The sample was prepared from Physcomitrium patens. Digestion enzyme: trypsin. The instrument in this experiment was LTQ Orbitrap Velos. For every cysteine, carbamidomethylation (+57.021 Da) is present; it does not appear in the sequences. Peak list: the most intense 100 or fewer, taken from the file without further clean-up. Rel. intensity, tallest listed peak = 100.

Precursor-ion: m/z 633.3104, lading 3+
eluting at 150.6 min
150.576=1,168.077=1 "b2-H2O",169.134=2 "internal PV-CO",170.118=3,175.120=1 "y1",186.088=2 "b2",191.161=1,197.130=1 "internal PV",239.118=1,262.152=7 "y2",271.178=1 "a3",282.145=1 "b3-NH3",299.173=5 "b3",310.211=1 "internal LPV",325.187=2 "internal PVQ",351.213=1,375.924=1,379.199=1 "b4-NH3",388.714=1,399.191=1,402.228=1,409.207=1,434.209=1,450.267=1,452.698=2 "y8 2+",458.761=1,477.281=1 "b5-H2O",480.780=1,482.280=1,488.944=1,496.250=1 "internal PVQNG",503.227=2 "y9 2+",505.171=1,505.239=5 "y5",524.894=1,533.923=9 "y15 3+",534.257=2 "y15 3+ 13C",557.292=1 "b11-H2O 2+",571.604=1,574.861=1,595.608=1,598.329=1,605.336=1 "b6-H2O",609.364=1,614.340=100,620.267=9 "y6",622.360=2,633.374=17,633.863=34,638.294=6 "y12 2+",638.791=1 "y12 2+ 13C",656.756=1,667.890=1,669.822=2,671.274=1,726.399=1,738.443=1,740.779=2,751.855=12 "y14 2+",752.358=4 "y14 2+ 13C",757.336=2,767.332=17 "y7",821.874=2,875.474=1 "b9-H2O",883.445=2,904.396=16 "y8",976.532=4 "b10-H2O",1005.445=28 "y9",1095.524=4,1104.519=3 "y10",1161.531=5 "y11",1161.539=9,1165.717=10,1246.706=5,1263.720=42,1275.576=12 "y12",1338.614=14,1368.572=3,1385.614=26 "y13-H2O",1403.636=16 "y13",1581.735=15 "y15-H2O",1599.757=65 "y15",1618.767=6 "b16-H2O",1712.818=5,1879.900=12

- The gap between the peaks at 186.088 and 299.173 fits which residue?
  The step is 113.085; leucine or isoleucine (L/I) has residue mass 113.084 and matches it.

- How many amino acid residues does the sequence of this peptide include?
  It has 18 residues.

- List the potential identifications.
  QGLPVQNGVTHFDAGDSR (confidence 99%)